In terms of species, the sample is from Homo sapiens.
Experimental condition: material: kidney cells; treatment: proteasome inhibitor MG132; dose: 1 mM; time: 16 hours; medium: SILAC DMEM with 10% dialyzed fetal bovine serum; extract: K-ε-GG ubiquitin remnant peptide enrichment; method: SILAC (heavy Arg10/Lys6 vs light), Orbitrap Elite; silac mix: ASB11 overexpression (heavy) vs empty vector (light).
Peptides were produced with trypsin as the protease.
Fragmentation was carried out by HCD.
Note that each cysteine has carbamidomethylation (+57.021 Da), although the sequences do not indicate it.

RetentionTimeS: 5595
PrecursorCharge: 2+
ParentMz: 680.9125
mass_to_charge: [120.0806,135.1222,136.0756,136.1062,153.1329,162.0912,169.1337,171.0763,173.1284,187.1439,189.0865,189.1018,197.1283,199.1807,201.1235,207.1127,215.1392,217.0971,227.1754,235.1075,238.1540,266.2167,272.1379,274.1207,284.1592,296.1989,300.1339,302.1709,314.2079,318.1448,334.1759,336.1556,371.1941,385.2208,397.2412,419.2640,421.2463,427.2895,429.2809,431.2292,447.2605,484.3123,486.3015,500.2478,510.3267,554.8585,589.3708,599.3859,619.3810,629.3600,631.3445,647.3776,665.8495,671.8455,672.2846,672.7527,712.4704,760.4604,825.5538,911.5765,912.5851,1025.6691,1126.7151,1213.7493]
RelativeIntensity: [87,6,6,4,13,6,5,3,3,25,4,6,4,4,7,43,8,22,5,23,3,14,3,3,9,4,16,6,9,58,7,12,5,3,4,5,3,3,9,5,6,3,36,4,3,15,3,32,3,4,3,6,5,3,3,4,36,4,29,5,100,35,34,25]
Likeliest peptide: FSTLSLLLGYLK[Label:13C(6)] 0.99
Modified residues: a heavy SILAC label on K12
Mass error: -0.3 ppm
Share of listed intensity explained: 87%
From protein: TELO2-interacting protein 1 homolog (TTI1, O43156)
Protein positions: 398-409
Taxon: Homo sapiens
Order not shown by the fragments: none
Peak annotations:
- y8, 912.5851
- immonium F, 120.0806
- b3-18, 318.1448
- a2, 207.1127
- y6, 712.4704
- y4, 486.3015
- y9, 1025.6691
- y10, 1126.7151
- y5, 599.3859
- y7, 825.5538
- y11, 1213.7493
- internal TL-28, 187.1439
- b2, 235.1075
- b2-18, 217.0971
- y10-18^2+, 554.8585
- y2, 266.2167
- y1, 153.1329
- b3, 336.1556
- y3, 429.2809
- internal STL-18, 284.1592
- internal LSL, 314.2079
- internal TL, 215.1392
- internal LGY, 334.1759
- internal LS, 201.1235
- immonium Y, 136.0756
- internal LLGY, 447.2605
- internal STL, 302.1709
- y1-18, 135.1222
- b4-18, 431.2292
- internal LL, 227.1754
- y1-17, 136.1062
- internal LL-28, 199.1807
- internal ST, 189.0865
- internal LSL-18, 296.1989
- internal TL-18, 197.1283
- internal ST-18, 171.0763
- internal LS-28, 173.1284
- internal LSLL, 427.2895
- b6-18, 631.3445